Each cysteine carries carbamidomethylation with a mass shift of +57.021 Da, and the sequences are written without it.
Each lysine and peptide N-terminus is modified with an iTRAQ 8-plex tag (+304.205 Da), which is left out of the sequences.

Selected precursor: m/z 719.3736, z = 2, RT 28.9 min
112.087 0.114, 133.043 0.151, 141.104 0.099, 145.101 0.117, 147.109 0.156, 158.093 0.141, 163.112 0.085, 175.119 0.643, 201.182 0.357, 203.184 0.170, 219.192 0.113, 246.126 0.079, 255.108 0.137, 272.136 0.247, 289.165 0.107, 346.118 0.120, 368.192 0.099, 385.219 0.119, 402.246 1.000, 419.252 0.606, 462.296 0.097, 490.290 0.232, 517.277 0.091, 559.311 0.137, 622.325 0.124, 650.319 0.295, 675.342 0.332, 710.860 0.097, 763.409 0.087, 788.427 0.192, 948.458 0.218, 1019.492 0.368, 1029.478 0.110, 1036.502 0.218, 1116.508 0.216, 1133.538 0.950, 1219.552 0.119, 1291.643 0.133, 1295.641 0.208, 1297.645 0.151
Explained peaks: 112.09 immonium R-NH3, 133.04 immonium C(cam), 158.09 y1-NH3, 175.12 y1, 272.14 y2-NH3, 289.17 y2, 385.22 y3-NH3, 402.25 y3, 419.25 b1, 462.30 a2, 490.29 b2, 517.28 y4, 622.33 a3, 650.32 b3, 675.34 y6, 710.86 parent-NH3^2+, 763.41 b4, 788.43 y7, 948.46 y8, 1019.49 y9, 1036.50 b7
First choice: NACIGTDLNR
Chance of being right: 99%
Alternative assignments: none found
Molecular formula: C51[13C]7H100N19[15N]O20S | Intensity explained: 61% | Bonds covered: 8 of 9 | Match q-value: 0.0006 | Species: Capra hircus | Observed mass: 1436.733 Da

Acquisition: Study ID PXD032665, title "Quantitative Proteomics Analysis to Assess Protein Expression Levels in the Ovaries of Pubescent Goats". Sample origin: Capra hircus. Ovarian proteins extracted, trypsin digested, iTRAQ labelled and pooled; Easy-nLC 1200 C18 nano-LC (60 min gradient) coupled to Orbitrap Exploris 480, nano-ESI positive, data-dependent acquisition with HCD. Sample details: strain: Anhui white goat; material: ovary; itraq mix: prepubertal and pubertal ovaries. Digest: trypsin.